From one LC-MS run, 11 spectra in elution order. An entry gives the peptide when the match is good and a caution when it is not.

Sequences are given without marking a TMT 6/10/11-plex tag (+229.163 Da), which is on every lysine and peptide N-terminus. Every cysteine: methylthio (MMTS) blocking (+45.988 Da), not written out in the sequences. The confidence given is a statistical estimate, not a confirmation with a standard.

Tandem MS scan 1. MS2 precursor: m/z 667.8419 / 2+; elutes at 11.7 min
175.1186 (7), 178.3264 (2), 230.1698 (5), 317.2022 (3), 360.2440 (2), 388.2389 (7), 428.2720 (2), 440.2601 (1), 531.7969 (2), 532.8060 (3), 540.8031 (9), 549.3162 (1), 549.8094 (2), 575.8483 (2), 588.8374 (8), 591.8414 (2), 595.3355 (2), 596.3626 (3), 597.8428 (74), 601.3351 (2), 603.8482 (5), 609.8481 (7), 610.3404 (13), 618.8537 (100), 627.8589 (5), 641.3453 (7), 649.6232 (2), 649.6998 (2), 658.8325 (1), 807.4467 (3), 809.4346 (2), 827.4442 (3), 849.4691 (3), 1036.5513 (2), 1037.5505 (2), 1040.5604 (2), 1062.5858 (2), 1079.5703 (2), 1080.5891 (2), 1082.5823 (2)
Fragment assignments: y1 175.1186; y3 428.2720; y5 596.3626; b1 317.2022; b2 388.2389; y8-H3PO4 849.4691; b5-H3PO4 641.3453; b7-H3PO4 809.4346; b9-H3PO4 1062.5858; b9-H3PO4²⁺ 531.7969; a2 360.2440; p-H3PO4²⁺ 618.8537; p-H2O²⁺ 658.8325; intact tag 230.1698
Best hit: SAPSS[+79.9663]PAPRR
Confidence: moderate
Lower-ranked matches: SAPS[+79.9663]SPAPRR [very weak]

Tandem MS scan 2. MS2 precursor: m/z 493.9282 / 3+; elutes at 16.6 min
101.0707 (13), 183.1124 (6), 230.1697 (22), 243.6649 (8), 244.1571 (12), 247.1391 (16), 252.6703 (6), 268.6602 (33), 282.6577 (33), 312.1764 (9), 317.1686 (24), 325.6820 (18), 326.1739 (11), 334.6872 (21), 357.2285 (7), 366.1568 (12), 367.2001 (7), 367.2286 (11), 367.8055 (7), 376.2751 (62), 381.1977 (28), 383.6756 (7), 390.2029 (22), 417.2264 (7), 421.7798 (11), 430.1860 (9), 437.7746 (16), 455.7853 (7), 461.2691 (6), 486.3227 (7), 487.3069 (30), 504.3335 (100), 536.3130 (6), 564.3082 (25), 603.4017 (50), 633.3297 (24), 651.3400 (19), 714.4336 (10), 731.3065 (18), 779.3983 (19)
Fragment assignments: y1 376.2751; y2 504.3335; y2²⁺ 252.6703; y3 603.4017; b1 367.2286; y2-H2O 486.3227; y2-NH3 487.3069; y2-NH3²⁺ 244.1571; y4-NH3 714.4336; b3-H3PO4²⁺ 247.1391; b4-H3PO4 564.3082; b4-H3PO4²⁺ 282.6577; b5-H3PO4 651.3400; b5-H2O 731.3065; b5-H3PO4²⁺ 326.1739; b5-H2O²⁺ 366.1568; b6-H3PO4 779.3983; b6-H3PO4²⁺ 390.2029; b6-H2O²⁺ 430.1860; p-H3PO4³⁺ 461.2691; immonium Q 101.0707; intact tag 230.1697
Best hit: HGS[+79.9663]ASQVQK
Confidence: very strong

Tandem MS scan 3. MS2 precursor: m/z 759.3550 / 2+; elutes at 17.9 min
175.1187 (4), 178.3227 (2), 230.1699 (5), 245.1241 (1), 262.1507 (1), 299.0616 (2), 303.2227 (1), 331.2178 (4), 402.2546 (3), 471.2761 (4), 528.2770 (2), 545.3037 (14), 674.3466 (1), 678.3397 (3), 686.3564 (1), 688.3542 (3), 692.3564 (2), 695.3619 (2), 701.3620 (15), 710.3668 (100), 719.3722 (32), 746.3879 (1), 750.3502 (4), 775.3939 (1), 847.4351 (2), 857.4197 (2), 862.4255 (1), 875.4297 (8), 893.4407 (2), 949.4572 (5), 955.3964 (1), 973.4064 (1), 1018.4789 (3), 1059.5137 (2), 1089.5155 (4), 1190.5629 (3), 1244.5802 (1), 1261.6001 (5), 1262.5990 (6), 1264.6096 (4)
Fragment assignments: y1 175.1187; y2 262.1507; y5 545.3037; y6 674.3466; y7 775.3939; y8 862.4255; y9 949.4572; b1 331.2178; b2 402.2546; b7 973.4064; y2-NH3 245.1241; y5-NH3 528.2770; y10-H3PO4 1018.4789; y11-H3PO4 1089.5155; b3-H3PO4 471.2761; b6-H3PO4 746.3879; b7-H3PO4 875.4297; b7-H2O 955.3964; b9-H3PO4 1059.5137; a1 303.2227; p-H3PO4²⁺ 710.3668; p-H2O²⁺ 750.3502; intact tag 230.1699
Best hit: TAS[+79.9663]SSTEPSVSR
Confidence: very strong

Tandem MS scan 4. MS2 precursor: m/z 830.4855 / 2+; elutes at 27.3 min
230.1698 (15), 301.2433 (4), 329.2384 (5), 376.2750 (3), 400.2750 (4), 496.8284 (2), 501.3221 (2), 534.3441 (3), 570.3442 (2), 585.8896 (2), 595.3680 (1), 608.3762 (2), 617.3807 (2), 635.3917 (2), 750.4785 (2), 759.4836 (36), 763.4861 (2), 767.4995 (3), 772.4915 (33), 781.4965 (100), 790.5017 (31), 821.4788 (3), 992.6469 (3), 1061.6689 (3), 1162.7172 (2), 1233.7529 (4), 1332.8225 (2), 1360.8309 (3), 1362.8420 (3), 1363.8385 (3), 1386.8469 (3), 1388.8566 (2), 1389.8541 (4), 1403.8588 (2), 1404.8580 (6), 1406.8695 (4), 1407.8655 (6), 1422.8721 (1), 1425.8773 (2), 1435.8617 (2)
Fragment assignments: y1 376.2750; y3 534.3441; y4 635.3917; y5 992.6469; y5²⁺ 496.8284; b1 329.2384; b2 400.2750; b3 501.3221; y4-H2O 617.3807; y6-H3PO4 1061.6689; y7-H3PO4 1162.7172; y8-H3PO4 1233.7529; b4-H3PO4 570.3442; a1 301.2433; p-H3PO4²⁺ 781.4965; p-H2O²⁺ 821.4788; intact tag 230.1698
Best hit: VATS[+79.9663]KTSAK
Confidence: very strong

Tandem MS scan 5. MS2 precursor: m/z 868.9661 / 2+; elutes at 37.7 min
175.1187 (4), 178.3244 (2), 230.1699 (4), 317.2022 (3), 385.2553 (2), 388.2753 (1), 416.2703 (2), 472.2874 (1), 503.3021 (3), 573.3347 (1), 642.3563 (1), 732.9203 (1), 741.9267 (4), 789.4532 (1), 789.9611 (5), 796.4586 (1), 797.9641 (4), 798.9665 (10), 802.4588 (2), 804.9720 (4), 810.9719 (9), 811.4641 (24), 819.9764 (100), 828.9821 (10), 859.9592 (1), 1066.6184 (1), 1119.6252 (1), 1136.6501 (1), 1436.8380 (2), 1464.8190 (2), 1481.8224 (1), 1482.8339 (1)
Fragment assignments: y1 175.1187; y3 385.2553; y4 472.2874; y5 573.3347; b1 317.2022; b2 416.2703; b3 503.3021; y6-H3PO4 642.3563; y11-H3PO4 1136.6501; b9-H3PO4 1066.6184; b13-H3PO4²⁺ 732.9203; a2 388.2753; p-H3PO4²⁺ 819.9764; p-H2O²⁺ 859.9592; intact tag 230.1699
Best hit: SVSPAGRIS[+79.9663]TSPIR
Confidence: strong

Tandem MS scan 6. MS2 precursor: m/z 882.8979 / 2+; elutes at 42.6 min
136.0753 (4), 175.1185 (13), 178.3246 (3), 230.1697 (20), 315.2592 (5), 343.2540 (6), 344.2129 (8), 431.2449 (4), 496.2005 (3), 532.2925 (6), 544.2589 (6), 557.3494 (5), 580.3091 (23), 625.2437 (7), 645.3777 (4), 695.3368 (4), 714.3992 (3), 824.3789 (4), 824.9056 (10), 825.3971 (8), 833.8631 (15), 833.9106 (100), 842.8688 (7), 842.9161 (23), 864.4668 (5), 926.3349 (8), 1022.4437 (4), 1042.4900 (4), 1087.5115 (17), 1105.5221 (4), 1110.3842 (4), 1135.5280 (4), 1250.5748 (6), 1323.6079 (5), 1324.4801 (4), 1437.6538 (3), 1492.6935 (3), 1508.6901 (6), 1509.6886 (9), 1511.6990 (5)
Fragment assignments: y1 175.1185; y4 580.3091; y5 695.3368; y6 824.3789; b1 344.2129; b2 431.2449; b3 532.2925; b4 645.3777; y8-H3PO4 1022.4437; y9-H3PO4 1135.5280; y11-H3PO4 1323.6079; b5-H3PO4 714.3992; b8-H3PO4 1087.5115; b9-H3PO4 1250.5748; b11-H3PO4 1492.6935; p-H3PO4²⁺ 833.9106; immonium Y 136.0753; intact tag 230.1697
Best hit: NSTLS[+79.9663]EEDYIER
Confidence: very strong

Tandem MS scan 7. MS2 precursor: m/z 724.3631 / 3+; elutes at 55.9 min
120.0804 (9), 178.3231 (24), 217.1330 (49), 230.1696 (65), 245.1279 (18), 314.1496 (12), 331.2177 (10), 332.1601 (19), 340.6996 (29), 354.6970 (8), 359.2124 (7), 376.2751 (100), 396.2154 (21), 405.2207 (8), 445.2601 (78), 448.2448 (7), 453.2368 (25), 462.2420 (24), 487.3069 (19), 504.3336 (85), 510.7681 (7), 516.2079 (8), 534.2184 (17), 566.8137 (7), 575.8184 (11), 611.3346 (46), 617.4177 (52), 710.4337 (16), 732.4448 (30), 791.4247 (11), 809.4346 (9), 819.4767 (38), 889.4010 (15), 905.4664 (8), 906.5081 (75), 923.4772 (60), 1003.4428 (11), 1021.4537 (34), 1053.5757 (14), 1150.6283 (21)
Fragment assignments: y1 376.2751; y2 504.3336; y3 617.4177; y4 732.4448; y5 819.4767; y6 906.5081; y7 1053.5757; y8 1150.6283; y8²⁺ 575.8184; b1 331.2177; b2 445.2601; b7 1021.4537; y2-NH3 487.3069; y8-H2O²⁺ 566.8137; b4-H3PO4 611.3346; b6-H3PO4 809.4346; b6-H2O 889.4010; b7-H3PO4 923.4772; b7-H2O 1003.4428; int. PF-CO 217.1330; int. PF 245.1279; int. PFS-H2O 314.1496; int. PFS 332.1601; int. PFSSD 534.2184; immonium F 120.0804; intact tag 230.1696
Best hit: TNPS[+79.9663]PTNPFSSDLQK
Confidence: very strong

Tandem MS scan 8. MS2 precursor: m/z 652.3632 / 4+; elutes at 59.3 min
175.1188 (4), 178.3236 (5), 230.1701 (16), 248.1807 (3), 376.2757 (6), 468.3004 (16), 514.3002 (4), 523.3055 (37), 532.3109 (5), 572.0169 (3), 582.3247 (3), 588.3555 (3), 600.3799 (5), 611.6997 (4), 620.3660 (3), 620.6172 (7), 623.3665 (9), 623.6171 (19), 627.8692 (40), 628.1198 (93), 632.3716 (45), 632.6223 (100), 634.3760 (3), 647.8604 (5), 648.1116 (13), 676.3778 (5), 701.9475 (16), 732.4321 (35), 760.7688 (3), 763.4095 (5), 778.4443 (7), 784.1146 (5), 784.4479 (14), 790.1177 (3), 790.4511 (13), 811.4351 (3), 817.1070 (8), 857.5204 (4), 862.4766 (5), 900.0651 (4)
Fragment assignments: y1 175.1188; y6 676.3778; y7 763.4095; y8 862.4766; y11²⁺ 732.4321; b10³⁺ 582.3247; b7-H3PO4²⁺ 523.3055; p-H3PO4⁴⁺ 627.8692; p-H2O⁴⁺ 647.8604; p-NH3⁴⁺ 648.1116; intact tag 230.1701; p-H3PO4⁴⁺ M+1 628.1198
Best hit: ASSGKSS[+79.9663]PFKVSPLSFGR
Confidence: moderate
Lower-ranked matches: ASSGKS[+79.9663]SPFKVSPLSFGR [very weak]; AS[+79.9663]SGKSSPFKVSPLSFGR [very weak]

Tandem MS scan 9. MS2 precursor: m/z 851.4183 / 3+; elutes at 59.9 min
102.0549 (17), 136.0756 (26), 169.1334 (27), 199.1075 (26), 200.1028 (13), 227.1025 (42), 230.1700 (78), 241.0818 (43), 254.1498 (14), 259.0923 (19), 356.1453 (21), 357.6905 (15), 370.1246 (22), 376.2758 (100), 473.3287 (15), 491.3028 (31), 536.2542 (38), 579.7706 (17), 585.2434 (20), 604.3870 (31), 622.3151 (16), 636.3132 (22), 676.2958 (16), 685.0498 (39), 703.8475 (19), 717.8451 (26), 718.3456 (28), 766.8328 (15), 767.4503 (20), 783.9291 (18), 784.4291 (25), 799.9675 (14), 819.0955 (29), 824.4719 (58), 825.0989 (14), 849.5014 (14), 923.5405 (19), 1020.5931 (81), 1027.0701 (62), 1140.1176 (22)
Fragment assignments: y1 376.2758; y2 491.3028; y3 604.3870; y4 767.4503; y5 824.4719; y6 923.5405; y7 1020.5931; b9²⁺ 585.2434; b12²⁺ 766.8328; b5-H3PO4²⁺ 357.6905; b9-H3PO4²⁺ 536.2542; b10-H3PO4²⁺ 579.7706; b11-H3PO4²⁺ 636.3132; b11-H2O²⁺ 676.2958; b12-H3PO4²⁺ 717.8451; int. PVG 254.1498; immonium Y 136.0756; intact tag 230.1700; b12-H3PO4²⁺ M+1 718.3456
Best hit: SDRGS[+79.9663]GQGDSLYPVGYLDK
Confidence: weak
Lower-ranked matches: S[+79.9663]DRGSGQGDSLYPVGYLDK [weak]

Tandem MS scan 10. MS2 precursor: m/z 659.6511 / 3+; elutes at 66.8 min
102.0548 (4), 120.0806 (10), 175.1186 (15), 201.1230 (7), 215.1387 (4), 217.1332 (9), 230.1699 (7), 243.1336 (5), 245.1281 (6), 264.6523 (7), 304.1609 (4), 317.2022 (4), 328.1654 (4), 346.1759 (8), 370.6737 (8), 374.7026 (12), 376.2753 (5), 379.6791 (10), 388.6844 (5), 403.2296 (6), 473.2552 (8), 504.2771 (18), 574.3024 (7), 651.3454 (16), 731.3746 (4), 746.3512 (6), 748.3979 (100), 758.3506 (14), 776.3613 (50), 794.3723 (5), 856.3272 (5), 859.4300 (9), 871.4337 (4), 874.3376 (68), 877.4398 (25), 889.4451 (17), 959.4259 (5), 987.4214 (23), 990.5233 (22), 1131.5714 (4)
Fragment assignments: y1 175.1186; y2 304.1609; y3 403.2296; y4 504.2771; y5 651.3454; y6 748.3979; y6²⁺ 374.7026; y7 877.4398; y8 990.5233; b1 317.2022; b6 874.3376; b7 987.4214; y6-NH3 731.3746; y7-H2O 859.4300; b3-H3PO4 473.2552; b4-H3PO4 574.3024; b6-H3PO4 776.3613; b6-H2O 856.3272; b7-H3PO4 889.4451; b9-H3PO4 1131.5714; a7 959.4259; int. TV 201.1230; int. LE-CO 215.1387; int. PF-CO 217.1332; int. LE 243.1336; int. PF 245.1281; int. PFT-H2O 328.1654; int. PFT 346.1759; immonium E 102.0548; immonium F 120.0806; intact tag 230.1699
Best hit: SS[+79.9663]STSDILEPFTVER
Confidence: weak
Lower-ranked matches: SSS[+79.9663]TSDILEPFTVER [weak]; SSST[+79.9663]SDILEPFTVER [very weak]

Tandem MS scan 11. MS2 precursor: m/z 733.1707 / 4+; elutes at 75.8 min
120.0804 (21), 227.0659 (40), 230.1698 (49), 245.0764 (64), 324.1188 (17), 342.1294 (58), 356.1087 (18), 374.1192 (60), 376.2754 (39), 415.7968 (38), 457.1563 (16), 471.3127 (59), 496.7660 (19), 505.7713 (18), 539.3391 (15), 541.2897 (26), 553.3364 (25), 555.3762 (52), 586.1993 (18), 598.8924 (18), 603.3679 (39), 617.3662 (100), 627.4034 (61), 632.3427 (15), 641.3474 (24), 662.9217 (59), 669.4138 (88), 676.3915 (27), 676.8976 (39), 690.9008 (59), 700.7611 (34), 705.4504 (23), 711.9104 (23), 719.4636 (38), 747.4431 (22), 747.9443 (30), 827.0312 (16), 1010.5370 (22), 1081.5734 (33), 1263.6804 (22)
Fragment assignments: y1 376.2754; y3²⁺ 415.7968; y8²⁺ 676.3915; y9²⁺ 711.9104; b2 471.3127; b4 669.4138; b7 1010.5370; b8 1081.5734; y6-H3PO4²⁺ 555.3762; y7-H3PO4²⁺ 598.8924; y8-H3PO4²⁺ 627.4034; y9-H3PO4²⁺ 662.9217; y10-H3PO4²⁺ 719.4636; b10-H2O 1263.6804; int. ED-H2O 227.0659; int. ED 245.0764; int. PED-H2O 324.1188; int. PED 342.1294; intact tag 230.1698; y8²⁺ M+1 676.8976
Best hit: QIPTPEDAVTILAGSPLS[+79.9663]PKK
Confidence: strong

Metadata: Species: Mus musculus. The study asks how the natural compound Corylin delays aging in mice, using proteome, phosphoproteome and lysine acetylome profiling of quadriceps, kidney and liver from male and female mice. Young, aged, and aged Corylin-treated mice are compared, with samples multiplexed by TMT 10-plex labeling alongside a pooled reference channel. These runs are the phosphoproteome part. Experimental condition: strain: C57BL/6J; material: quadriceps muscle; extract: TiO2 phosphopeptide enrichment (acetyl-lysine flow-through); sex: female; mixed groups: young, aged, aged + Corylin, pooled reference. The enzyme used for digestion was trypsin. Data acquired on Orbitrap Fusion Lumos.